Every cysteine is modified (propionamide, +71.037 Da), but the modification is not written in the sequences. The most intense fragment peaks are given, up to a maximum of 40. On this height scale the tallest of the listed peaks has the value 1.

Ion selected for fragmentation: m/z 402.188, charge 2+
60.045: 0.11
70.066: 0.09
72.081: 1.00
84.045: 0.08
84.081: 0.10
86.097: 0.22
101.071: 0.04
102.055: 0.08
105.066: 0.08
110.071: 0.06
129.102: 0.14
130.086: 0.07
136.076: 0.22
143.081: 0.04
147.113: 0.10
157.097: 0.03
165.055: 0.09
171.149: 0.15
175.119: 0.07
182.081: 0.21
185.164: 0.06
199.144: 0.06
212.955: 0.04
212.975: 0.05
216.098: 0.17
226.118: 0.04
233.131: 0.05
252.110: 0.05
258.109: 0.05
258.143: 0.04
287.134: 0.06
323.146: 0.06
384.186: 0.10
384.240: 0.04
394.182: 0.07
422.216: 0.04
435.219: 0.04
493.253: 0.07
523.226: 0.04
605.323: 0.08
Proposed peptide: VGGHAAEY
P(correct): 0.60
Other contenders: anything else - 0.40
Precursor neutral mass: 802.361 Da
Assignments:
72.081: imm. V
84.045: imm. E-H2O
102.055: imm. E
110.071: imm. H
129.102: a2
136.076: imm. Y
143.081: AA internal
157.097: b2
182.081: y1
252.110: GGH internal
323.146: GGHA internal
422.216: b5
493.253: b6

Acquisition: Source species: Bos taurus. Experimental condition: strain: German Holstein; material: kidney cortex and medulla; medium: total mixed ration, 15% crude protein. Peptides were produced with trypsin as the protease. Instrument used: Q Exactive HF.